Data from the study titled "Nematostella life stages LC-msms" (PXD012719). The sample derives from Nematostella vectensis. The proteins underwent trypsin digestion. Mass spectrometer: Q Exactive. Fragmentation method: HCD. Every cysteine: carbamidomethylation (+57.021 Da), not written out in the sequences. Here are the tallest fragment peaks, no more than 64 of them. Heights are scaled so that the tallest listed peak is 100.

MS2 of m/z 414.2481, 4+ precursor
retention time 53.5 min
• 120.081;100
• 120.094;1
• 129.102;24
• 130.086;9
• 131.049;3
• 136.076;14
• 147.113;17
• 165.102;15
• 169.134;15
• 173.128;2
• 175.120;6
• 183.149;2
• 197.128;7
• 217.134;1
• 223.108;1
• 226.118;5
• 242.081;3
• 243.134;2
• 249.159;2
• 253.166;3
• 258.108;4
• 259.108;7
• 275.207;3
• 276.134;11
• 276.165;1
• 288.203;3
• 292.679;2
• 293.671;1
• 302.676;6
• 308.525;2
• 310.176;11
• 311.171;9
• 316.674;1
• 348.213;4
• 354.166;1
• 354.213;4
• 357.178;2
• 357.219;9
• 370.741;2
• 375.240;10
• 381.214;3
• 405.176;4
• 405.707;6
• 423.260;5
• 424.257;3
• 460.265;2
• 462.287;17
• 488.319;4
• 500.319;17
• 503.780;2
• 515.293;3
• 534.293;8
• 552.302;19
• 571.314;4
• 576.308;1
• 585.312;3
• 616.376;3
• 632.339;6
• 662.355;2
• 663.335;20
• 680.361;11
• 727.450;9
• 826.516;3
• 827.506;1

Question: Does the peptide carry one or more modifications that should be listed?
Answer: No, none to report.

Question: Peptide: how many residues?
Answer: Number of residues: 14.

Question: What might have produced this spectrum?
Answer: FKQEVVPVNIPQKK
P(correct): 0.99
Other candidates: -

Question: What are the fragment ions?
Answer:
- 120.081: imm(F)
- 129.102: y1-18
- 462.287: y8(2+)
- 500.319: y4
- 147.113: y1
- 311.171: internal PVN
- 727.450: y6
- 130.086: y1-17
- 632.339: b5
- 354.213: internal PQK
- 826.516: y7
- 275.207: y2
- 424.257: internal PVNI
- 357.178: internal QEV
- 308.525: y8(3+)
- 460.265: y12(3+)
- 276.165: b2
- 316.674: b5(2+)

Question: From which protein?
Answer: acetyl-CoA C-acetyltransferase (NEMVEDRAFT_v1g239738, A7RPB4), residues 194 to 207.

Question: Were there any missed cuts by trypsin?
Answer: 2, C-terminal to K2 and K13.